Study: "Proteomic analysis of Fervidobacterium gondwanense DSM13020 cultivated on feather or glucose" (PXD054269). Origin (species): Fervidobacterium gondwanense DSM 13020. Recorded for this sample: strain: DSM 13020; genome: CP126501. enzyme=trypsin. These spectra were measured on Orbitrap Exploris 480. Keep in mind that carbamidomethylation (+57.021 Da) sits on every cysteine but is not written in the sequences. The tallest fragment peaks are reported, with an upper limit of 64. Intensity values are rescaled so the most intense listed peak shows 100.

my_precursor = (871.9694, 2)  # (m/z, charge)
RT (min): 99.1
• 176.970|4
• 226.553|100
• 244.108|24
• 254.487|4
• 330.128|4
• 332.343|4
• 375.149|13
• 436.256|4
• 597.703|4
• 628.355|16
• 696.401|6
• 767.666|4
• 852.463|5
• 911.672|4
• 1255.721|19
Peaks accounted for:
b2+: 244.108
b3+: 375.149
internal-PPGLA: 436.256
y12++: 628.355
y12+: 1255.721
Rank 1: GWMLPPGLAFIAINDK
Confidence: 60%